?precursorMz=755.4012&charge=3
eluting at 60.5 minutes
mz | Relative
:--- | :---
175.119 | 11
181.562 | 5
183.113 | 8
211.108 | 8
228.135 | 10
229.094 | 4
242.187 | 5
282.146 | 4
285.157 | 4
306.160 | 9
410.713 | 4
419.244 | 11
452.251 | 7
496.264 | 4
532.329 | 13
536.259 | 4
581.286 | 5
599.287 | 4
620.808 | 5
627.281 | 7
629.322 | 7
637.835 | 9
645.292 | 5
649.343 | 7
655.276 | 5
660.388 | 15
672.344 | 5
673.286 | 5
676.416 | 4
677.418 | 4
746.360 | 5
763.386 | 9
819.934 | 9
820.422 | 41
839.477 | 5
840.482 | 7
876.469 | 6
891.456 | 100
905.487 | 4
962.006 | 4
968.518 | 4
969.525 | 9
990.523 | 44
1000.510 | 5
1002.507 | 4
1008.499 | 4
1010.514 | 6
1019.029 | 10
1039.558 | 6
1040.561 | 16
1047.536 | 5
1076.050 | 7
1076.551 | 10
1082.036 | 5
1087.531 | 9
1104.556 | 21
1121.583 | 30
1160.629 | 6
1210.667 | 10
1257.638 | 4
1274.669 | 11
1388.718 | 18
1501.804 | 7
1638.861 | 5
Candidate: LNNNGIHINNK(ac)VAC(cam)QLIMR
Posterior probability: 0.99
Matched intensity: 68%; Bond coverage: 16 of 18; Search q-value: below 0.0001; Measured neutral mass: 2263.182 Da
Peak assignments:
  175.119 y1
  211.108 b2-NH3
  228.135 b2
  229.094 internal NN
  285.157 internal NK(ac)
  306.160 y2
  410.713 y6^2
  419.244 y3
  532.329 y4
  629.322 b11-NH3^2
  637.835 b11^2
  660.388 y5
  746.360 b7-NH3
  763.386 b7
  819.934 y13^2
  820.422 y6
  876.469 b8
  891.456 y7
  962.006 y16^2
  990.523 b9
  1010.514 y17-NH3^2
  1019.029 y17^2
  1076.050 y18^2
  1076.551 y18^2+i
  1087.531 b10-NH3
  1104.556 b10
  1160.629 y9
  1257.638 b11-NH3
  1274.669 b11
  1388.718 y11
  1501.804 y12
  1638.861 y13

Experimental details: The origin of the sample is Saccharomyces cerevisiae. Bead-beating lysis, reduction/alkylation, LysC digestion (or Sulfo-NHS acetylation plus trypsin for Lys variants), C18 stage-tip desalting; C18 nanoLC 95-min gradient, Orbitrap Eclipse data-dependent HCD MS/MS. Recorded for this sample: material: cells; medium: medium lacking leucine and uracil. Peptides were produced with trypsin as the protease. Instrument used: Orbitrap Eclipse. Fragmentation used: HCD.